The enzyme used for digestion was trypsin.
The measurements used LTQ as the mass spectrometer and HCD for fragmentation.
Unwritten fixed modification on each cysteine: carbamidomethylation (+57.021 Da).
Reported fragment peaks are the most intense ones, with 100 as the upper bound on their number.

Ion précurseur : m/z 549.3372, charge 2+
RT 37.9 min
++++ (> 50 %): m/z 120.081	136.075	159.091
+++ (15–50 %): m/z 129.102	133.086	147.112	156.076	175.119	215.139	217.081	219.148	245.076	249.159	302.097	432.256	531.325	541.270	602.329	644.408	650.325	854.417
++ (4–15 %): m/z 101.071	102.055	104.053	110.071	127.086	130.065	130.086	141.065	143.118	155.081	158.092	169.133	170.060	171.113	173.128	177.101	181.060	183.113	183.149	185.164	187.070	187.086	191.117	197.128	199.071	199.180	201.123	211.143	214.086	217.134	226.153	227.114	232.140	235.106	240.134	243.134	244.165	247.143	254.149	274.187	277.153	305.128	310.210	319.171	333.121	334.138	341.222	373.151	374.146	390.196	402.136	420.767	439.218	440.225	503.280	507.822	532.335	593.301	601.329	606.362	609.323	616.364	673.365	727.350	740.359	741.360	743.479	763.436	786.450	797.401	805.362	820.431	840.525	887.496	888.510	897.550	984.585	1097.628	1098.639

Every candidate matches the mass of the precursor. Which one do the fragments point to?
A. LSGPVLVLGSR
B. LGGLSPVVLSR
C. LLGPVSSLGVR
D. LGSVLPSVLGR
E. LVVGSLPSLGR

A, peptide LSGPVLVLGSR.

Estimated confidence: confident
Identified fragments:
* 644.408 = y_6
* 531.325 = y_5
* 175.119 = y_1
* 432.256 = y_4
* 897.550 = y_9
* 201.123 = b_2
* 984.585 = y_10
* 173.128 = a_2
* 319.171 = y_3
* 420.767 = y_8^2
* 240.134 = b_3-H2O
* 743.479 = y_7
* 183.113 = b_2-H2O
* 158.092 = y_1-NH3
* 840.525 = y_8